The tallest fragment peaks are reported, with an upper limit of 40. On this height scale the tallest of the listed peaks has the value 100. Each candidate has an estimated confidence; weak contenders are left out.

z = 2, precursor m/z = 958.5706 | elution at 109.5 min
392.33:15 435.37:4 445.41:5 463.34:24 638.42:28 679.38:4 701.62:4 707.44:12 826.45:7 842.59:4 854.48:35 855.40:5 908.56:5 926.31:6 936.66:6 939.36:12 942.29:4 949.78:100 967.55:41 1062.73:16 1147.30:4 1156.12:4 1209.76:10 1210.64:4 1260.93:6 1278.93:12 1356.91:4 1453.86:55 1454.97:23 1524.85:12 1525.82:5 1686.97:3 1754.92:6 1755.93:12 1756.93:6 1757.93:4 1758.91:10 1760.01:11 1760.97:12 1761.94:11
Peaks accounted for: 638.42 (y6); 1062.73 (y10); 1209.76 (y11 +F); 1356.91 (y12 +F); 1453.86 (y13 +P); 1524.85 (y14 +A); 392.33 (b1 +(+304.21)-S); 463.34 (b2 +A); 707.44 (b4 +PF); 854.48 (b5 +F); 967.55 (b6 +I); 1278.93 (b9 +PTI); 445.41 (b2-H2O); 435.37 (a2); 679.38 (a4); 826.45 (a5); 949.78 (precursor-H2O²⁺); 855.40 (b5 13C); 1210.64 (y11 13C); 1454.97 (y13 13C); 1525.82 (y14 13C)
First choice: (+304.21)-SAPFFIPTIPGLVPR [0.99]
Molecular formula: C87[13C]7H147N19[15N]2O21
Monoisotopic mass: 1915.1256 Da
Precursor mass error: +0.5 ppm
Matched intensity: 76%
Bond coverage: 7 of 14
Species: Homo sapiens

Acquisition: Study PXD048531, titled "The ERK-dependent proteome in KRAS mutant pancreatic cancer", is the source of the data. The sample was obtained from Homo sapiens. Urea lysis, reduction/alkylation, LysC/trypsin digestion, TMTpro 16-plex labelling, high-pH RP fractionation (24 proteome fractions; Fe-NTA then TiO2 phosphoenrichment), nanoLC C18 120 min on Orbitrap Fusion Lumos, SPS-MS3 for proteome, HCD MS2 for phosphoproteome. Sample details: material: cultured cells; health: pancreatic ductal adenocarcinoma (KRAS mutant); extract: total peptides (global proteome); multiplexed conditions: SCH772984 1 uM vs vehicle (DMSO), 1 h and 24 h; fraction: 16. Proteins were proteolysed with trypsin. Instrument: Orbitrap Fusion Lumos; fragmentation: CID. Fragments were measured at unit resolution, so match them within 0.5 m/z.